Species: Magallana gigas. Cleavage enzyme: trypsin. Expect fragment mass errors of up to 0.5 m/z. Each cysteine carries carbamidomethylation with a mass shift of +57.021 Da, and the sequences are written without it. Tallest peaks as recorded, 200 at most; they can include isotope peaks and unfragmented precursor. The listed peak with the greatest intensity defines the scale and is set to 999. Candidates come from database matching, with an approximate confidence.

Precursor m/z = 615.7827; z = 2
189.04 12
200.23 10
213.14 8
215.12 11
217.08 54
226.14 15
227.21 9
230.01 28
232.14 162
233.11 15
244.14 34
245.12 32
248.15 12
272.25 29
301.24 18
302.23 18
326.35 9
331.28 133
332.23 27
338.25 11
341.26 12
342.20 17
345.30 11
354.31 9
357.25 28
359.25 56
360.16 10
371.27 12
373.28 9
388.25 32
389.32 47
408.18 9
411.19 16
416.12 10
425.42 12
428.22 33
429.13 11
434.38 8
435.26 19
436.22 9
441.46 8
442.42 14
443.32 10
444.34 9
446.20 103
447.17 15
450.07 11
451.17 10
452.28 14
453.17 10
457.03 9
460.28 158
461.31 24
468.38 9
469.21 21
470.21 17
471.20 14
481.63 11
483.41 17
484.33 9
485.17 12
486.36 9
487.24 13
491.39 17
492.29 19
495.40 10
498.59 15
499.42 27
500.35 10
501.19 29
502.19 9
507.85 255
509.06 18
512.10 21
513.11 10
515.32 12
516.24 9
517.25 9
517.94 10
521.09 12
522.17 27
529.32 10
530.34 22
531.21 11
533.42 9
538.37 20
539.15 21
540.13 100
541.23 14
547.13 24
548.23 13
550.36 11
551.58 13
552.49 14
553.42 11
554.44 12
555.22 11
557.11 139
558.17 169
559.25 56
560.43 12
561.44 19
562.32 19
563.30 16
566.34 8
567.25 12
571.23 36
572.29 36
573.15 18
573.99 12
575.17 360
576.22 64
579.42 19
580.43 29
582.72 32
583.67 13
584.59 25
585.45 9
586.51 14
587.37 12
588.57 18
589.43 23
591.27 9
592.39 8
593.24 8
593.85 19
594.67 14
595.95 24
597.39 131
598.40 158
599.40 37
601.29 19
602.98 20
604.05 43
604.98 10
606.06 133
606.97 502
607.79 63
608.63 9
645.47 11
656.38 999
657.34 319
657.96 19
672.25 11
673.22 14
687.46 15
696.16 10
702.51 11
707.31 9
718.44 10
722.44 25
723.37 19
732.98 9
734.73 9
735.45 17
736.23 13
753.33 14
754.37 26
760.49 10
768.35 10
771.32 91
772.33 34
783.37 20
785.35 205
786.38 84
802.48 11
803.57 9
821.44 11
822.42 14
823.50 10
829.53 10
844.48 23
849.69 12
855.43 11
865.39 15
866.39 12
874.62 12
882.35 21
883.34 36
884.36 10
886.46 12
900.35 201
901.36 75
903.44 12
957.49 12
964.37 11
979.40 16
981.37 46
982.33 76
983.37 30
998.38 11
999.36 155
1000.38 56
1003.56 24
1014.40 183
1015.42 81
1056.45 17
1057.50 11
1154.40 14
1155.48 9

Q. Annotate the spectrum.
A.
232.14 y2+
331.28 y3+
460.28 y4+
656.38 y6+
785.35 y7+
1014.40 y9+
507.85 y9++
572.29 y10++
217.08 b2+
446.20 b4+
575.17 b5+
771.32 b7+
999.36 b9+
428.22 b4-H2O+
557.11 b5-H2O+
558.17 b5-NH3+
754.37 b7-NH3+
981.37 b9-H2O+
982.33 b9-NH3+
900.35 b8+ or y8+
606.97 precursor-H2O++
447.17 b4+ 13C
461.31 y4+ 13C
576.22 b5+ 13C
657.34 y6+ 13C
772.33 b7+ 13C
786.38 y7+ 13C
983.37 b9-NH3+ 13C
1000.38 b9+ 13C
1015.42 y9+ 13C

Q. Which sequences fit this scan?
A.
1. SENDEPVEVGR (99%)

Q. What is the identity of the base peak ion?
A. That's y6+ at m/z 656.38, in other words the last 6 residues (PVEVGR), charge 1+.

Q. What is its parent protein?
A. cAMP-dependent protein kinase regulatory subunit (CGI_10010758, K1RXA0), residues 333 to 343; it is shared, with other genes numbering 7.

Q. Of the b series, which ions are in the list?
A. b2, b4, b5, b7 and b9.